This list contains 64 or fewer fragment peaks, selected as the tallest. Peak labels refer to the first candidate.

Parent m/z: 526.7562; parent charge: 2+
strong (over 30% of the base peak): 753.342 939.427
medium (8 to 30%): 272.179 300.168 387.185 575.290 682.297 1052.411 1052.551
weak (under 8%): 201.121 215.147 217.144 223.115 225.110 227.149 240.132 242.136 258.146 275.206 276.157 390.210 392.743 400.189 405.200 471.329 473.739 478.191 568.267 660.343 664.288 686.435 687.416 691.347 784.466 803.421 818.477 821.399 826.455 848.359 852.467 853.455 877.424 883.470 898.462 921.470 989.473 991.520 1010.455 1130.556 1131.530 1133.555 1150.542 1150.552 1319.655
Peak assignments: y2 +EK 276.157; y3 +E 405.200; y4 +Y 568.267; y5 +N 682.297; y6 +A 753.342; y7 +W 939.427; b2 +IW 300.168; y2-H2O 258.146; y3-H2O 387.185; y5-H2O 664.288; a2 272.179
Putative peptide: IWANYEEK
Conf.: confident
Calculated mass: 1051.4975 Da; Explained intensity: 55%; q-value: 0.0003

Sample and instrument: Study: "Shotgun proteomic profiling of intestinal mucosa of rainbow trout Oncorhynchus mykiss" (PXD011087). Organism(s): Oncorhynchus mykiss. Conditions of this sample: material: posterior intestinal mucosa; treatment: Yersinia ruckeri biotype 2 (A7959-11) bath exposure; time: 3 days post exposure; extract: FASP tryptic digest. The digesting enzyme was trypsin. MS used: TripleTOF 5600.